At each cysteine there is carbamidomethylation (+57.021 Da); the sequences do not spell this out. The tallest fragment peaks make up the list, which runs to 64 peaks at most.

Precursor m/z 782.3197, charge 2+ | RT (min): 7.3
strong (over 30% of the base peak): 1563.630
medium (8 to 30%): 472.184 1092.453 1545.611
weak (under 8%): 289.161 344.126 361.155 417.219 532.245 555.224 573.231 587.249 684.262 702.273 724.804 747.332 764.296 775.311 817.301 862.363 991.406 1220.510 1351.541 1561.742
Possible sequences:
- DPMQTEDSQDGANR (99%)
Mods: none
Elemental formula: C59H94N20O28S
Calculated mass: 1562.6267 Da
Mass error: -1.2 ppm
Intensity explained: 89%
Protein: SEH-associated protein 4 (SEA4, P38164)
Organism: Saccharomyces cerevisiae
Observed mass: 1562.625 Da
Stretches of unproven order: S8-Q9, G11-A12, N13-R14
Peak identities: precursor at 1563.630, b4 at 472.184, y10 at 1092.453, y5 at 532.245, y8 at 862.363, b3 at 344.126, y4 at 417.219, y9 at 991.406, b5 at 573.231, y13++ at 724.804, b6-H2O at 684.262, b6 at 702.273, y7 at 747.332, y12 at 1351.541, b7 at 817.301, y11 at 1220.510, b5-H2O at 555.224, y2 at 289.161, int. MQT at 361.155, int. PMQTE at 587.249

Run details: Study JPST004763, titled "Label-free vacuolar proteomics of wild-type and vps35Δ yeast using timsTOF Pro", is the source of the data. Source organism: Saccharomyces cerevisiae. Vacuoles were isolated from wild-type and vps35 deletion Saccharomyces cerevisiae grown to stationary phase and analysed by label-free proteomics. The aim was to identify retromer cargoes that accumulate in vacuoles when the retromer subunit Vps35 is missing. Recorded for this sample: strain: BY4741; material: isolated vacuoles; genotype: vps35 deletion; time: stationary phase. The digesting enzyme was trypsin. Spectrometer: timsTOF Pro.